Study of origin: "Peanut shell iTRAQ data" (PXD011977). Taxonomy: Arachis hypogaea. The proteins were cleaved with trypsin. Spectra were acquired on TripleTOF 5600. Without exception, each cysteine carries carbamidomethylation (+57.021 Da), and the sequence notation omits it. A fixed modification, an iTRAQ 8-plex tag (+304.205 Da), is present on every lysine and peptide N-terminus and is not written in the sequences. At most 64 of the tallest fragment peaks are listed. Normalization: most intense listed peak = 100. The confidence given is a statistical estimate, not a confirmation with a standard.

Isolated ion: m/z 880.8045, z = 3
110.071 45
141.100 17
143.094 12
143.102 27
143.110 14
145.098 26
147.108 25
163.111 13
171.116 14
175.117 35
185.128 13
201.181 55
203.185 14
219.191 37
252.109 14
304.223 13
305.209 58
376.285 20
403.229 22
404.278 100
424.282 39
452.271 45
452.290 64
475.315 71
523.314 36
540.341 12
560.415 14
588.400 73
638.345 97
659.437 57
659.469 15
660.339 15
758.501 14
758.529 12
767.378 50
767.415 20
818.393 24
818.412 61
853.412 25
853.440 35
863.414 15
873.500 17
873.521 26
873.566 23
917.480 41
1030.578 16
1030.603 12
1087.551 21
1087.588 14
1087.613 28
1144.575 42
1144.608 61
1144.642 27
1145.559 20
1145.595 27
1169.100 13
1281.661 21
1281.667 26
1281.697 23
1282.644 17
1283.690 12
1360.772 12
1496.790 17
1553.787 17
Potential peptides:
1) VALAVDQTQEHGGLVSAQEVER | 0.99
Modifications: only the fixed ones; Chemical formula: C105[13C]7H186N33[15N]O39; Precursor error: +3.6 ppm; Matched intensity: 40%; Backbone bonds with an ion: 15 of 21; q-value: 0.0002; Organism: Arachis hypogaea; Observed mass: 2639.392 Da; Residues the ladder does not order: Q7-E10, G13-L14, S16-A17, Q18-E19
Ion assignments:
110.071 45 H immonium
141.100 17 ?
143.094 12 ?
143.102 27 ?
143.110 14 ?
145.098 26 ?
147.108 25 ?
163.111 13 ?
171.116 14 ?
175.117 35 y(1)
185.128 13 ?
201.181 55 ?
203.185 14 ?
219.191 37 ?
252.109 14 internal-HGG
304.223 13 ?
305.209 58 whole tag
376.285 20 a(1)
403.229 22 y(3)
404.278 100 b(1)
424.282 39 ?
452.271 45 ?
452.290 64 ?
475.315 71 b(2)
523.314 36 ?
540.341 12 ?
560.415 14 a(3)
588.400 73 b(3)
638.345 97 ?
659.437 57 b(4)
659.469 15 ?
660.339 15 y(5)
758.501 14 b(5)
758.529 12 ?
767.378 50 ?
767.415 20 ?
818.393 24 y(7)
818.412 61 ?
853.412 25 ?
853.440 35 ?
863.414 15 ?
873.500 17 ?
873.521 26 b(6)
873.566 23 ?
917.480 41 y(8)
1030.578 16 ?
1030.603 12 ?
1087.551 21 ?
1087.588 14 y(10)
1087.613 28 ?
1144.575 42 ?
1144.608 61 y(11)
1144.642 27 ?
1145.559 20 ?
1145.595 27 ?
1169.100 13 b(20)^2
1281.661 21 y(12)
1281.667 26 ?
1281.697 23 ?
1282.644 17 ?
1283.690 12 ?
1360.772 12 ?
1496.790 17 b(11)
1553.787 17 ?